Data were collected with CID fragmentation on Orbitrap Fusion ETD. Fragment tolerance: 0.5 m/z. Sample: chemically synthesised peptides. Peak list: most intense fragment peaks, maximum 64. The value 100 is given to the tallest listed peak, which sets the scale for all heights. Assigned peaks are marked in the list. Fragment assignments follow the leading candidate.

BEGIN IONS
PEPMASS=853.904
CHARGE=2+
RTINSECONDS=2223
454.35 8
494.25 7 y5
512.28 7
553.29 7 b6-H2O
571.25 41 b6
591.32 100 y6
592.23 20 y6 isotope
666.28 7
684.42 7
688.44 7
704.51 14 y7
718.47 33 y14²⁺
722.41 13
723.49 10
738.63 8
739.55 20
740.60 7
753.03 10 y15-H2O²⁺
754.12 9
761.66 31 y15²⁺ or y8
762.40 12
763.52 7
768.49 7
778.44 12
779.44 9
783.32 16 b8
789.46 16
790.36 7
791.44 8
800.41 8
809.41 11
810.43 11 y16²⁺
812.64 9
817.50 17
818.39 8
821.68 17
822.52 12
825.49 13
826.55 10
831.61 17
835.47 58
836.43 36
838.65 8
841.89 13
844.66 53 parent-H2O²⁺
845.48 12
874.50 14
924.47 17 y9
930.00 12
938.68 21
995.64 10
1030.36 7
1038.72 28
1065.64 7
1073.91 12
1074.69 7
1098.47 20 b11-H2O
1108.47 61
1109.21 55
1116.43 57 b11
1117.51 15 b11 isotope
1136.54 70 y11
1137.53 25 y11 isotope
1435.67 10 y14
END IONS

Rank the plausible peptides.
1. SPSPSDPDYGLPPLAGH, almost certain

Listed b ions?
b6, b8 and b11.